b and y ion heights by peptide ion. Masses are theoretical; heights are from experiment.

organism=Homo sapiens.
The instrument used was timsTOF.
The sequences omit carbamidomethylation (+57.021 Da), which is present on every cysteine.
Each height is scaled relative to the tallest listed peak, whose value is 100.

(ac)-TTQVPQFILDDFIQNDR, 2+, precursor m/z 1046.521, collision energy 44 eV
[
#1 m/z 1447.710 intensiteit 100 [b12]
#2 m/z 373.172 intensiteit 96 [b3]
#3 m/z 1135.538 intensiteit 96 [y9]
#4 m/z 844.420 intensiteit 93 [b7]
#5 m/z 472.240 intensiteit 86 [b4]
#6 m/z 532.247 intensiteit 61 [y4]
#7 m/z 792.400 intensiteit 61 [y6]
#8 m/z 957.504 intensiteit 60 [b8]
#9 m/z 1022.454 intensiteit 57 [y8]
#10 m/z 697.352 intensiteit 45 [b6]
#11 m/z 1248.622 intensiteit 45 [y10]
#12 m/z 645.331 intensiteit 44 [y5]
#13 m/z 907.427 intensiteit 40 [y7]
]

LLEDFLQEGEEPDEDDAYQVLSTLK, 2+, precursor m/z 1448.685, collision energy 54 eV
[
#1 m/z 988.499 intensiteit 100 [b8]
#2 m/z 561.361 intensiteit 89 [y5]
#3 m/z 660.429 intensiteit 86 [y6]
#4 m/z 731.397 intensiteit 74 [b6]
#5 m/z 788.488 intensiteit 61 [y7]
#6 m/z 859.456 intensiteit 42 [b7]
#7 m/z 448.277 intensiteit 38 [y4]
#8 m/z 618.313 intensiteit 38 [b5]
#9 m/z 1593.764 intensiteit 38 [y14]
#10 m/z 1303.605 intensiteit 37 [b11]
#11 m/z 1174.563 intensiteit 31 [b10]
#12 m/z 1137.615 intensiteit 27 [y10]
]

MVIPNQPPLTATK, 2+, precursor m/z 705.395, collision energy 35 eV
[
#1 m/z 1066.589 intensiteit 100 [y10]
#2 m/z 727.435 intensiteit 47 [y7]
#3 m/z 344.200 intensiteit 40 [b3]
#4 m/z 420.245 intensiteit 39 [y4]
#5 m/z 231.116 intensiteit 28 [b2]
#6 m/z 319.198 intensiteit 28 [y3]
#7 m/z 683.354 intensiteit 28 [b6]
#8 m/z 441.253 intensiteit 27 [b4]
#9 m/z 855.493 intensiteit 19 [y8]
#10 m/z 1179.673 intensiteit 18 [y11]
#11 m/z 630.382 intensiteit 14 [y6]
#12 m/z 969.536 intensiteit 12 [y9]
]

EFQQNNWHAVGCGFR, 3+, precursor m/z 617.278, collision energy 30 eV
[
#1 m/z 766.366 intensiteit 100 [y7]
#2 m/z 659.299 intensiteit 74 [y11²⁺]
#3 m/z 695.329 intensiteit 45 [y6]
#4 m/z 723.328 intensiteit 45 [y12²⁺]
#5 m/z 787.357 intensiteit 41 [y13²⁺]
#6 m/z 596.261 intensiteit 27 [y5]
#7 m/z 602.277 intensiteit 26 [y10²⁺]
#8 m/z 322.187 intensiteit 25 [y2]
#9 m/z 860.892 intensiteit 24 [y14²⁺]
#10 m/z 545.256 intensiteit 24 [y9²⁺]
#11 m/z 277.118 intensiteit 22 [b2]
#12 m/z 405.177 intensiteit 17 [b3]
#13 m/z 298.634 intensiteit 17 [y5²⁺]
#14 m/z 578.252 intensiteit 16 [b9²⁺]
#15 m/z 903.425 intensiteit 16 [y8]
#16 m/z 761.321 intensiteit 16 [b6]
#17 m/z 647.278 intensiteit 15 [b5]
#18 m/z 539.240 intensiteit 15 [y4]
#19 m/z 1317.591 intensiteit 13 [y11]
#20 m/z 1089.505 intensiteit 12 [y9]
#21 m/z 452.216 intensiteit 11 [y8²⁺]
#22 m/z 533.235 intensiteit 9 [b4]
]

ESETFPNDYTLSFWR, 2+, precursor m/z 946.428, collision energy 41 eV
[
#1 m/z 361.198 intensiteit 100 [y2]
#2 m/z 1298.616 intensiteit 75 [y10]
#3 m/z 447.172 intensiteit 69 [b4]
#4 m/z 508.267 intensiteit 65 [y3]
#5 m/z 346.124 intensiteit 55 [b3]
#6 m/z 920.363 intensiteit 48 [b8]
#7 m/z 595.299 intensiteit 44 [y4]
#8 m/z 1297.558 intensiteit 42 [b11]
#9 m/z 691.293 intensiteit 42 [b6]
#10 m/z 708.383 intensiteit 39 [y5]
#11 m/z 972.494 intensiteit 39 [y7]
#12 m/z 1184.474 intensiteit 37 [b10]
#13 m/z 594.241 intensiteit 35 [b5]
#14 m/z 809.430 intensiteit 34 [y6]
#15 m/z 1384.590 intensiteit 28 [b12]
#16 m/z 805.336 intensiteit 27 [b7]
#17 m/z 1445.685 intensiteit 24 [y11]
#18 m/z 1546.733 intensiteit 23 [y12]
#19 m/z 1083.427 intensiteit 21 [b9]
#20 m/z 1201.564 intensiteit 18 [y9]
#21 m/z 1087.521 intensiteit 16 [y8]
]